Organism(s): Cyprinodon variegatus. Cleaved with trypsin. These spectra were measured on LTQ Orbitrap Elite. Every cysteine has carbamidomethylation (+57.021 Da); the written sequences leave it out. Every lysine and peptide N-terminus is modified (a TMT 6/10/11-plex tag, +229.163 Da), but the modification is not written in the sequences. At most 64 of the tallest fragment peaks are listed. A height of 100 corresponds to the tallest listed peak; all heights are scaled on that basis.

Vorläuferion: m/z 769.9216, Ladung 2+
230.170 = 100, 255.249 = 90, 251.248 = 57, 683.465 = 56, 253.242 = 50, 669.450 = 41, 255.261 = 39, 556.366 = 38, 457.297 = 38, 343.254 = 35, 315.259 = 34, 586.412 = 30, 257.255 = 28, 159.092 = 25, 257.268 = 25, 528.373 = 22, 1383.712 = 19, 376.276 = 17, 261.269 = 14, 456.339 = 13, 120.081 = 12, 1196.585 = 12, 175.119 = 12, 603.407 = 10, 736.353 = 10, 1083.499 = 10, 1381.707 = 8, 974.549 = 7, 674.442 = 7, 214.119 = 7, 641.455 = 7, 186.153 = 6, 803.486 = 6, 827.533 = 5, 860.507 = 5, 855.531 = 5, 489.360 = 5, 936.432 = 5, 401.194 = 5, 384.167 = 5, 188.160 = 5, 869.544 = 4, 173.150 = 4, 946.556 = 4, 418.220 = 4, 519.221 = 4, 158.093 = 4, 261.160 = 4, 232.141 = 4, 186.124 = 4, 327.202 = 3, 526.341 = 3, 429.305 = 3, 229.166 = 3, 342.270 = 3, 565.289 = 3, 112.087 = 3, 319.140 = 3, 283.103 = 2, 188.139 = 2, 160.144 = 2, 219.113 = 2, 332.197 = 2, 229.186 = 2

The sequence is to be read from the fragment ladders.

A neutral mass of 1537.829 Da follows from the precursor at m/z 769.9216 with charge 2+.

Series: y; read from: C-terminus; start: water plus a proton (19.018):
y1 175.119: +156.101 = R
y2 232.141: +57.022 = G
y3 418.220: +186.079 = W
y4 565.289: +147.069 = F
y6 736.353: +171.064 = perhaps G + N (order unknown)
y8 936.432: +200.079 = perhaps A + E (order unknown)
y9 1083.499: +147.067 = F
y10 1196.585: +113.086 = L/I
Step from the last y ion to MH+: 342.25 = L/I with the terminal +229.16

b-ion series, N-terminus onward, starting at 1.007 (a proton):
b1 343.254: +342.247 = L/I with the terminal +229.16
b2 456.339: +113.085 = L/I
b3 603.407: +147.068 = F
b4 674.442: +71.035 = A
b5 803.486: +129.044 = E
b6 860.507: +57.021 = G
b7 974.549: +114.042 = N

The matching peptide is IIFAEGNFWGR; 1537.824 Da is its calculated mass. Telling L from I takes more than these masses.

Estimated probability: 0.99
Ions assigned: {"112.087": "Imm-R-NH3", "120.081": "Imm-F", "158.093": "y1-NH3", "159.092": "Imm-W", "175.119": "y1", "230.170": "tag ion", "232.141": "y2", "315.259": "a1", "319.140": "GNF internal", "332.197": "IFA internal", "343.254": "b1", "401.194": "y3-NH3", "418.220": "y3", "456.339": "b2", "565.289": "y4", "603.407": "b3", "674.442": "b4", "736.353": "y6", "803.486": "b5", "860.507": "b6", "936.432": "y8", "946.556": "a7", "974.549": "b7", "1083.499": "y9", "1196.585": "y10"}
Probably mixed in: INVLWPPLK/2 at m/z 769.50, with y1 376.276, b2 457.297, y2 489.360, b3 556.366, y3 586.412, b4 669.450, y4 683.465, b5 855.531, y5 869.544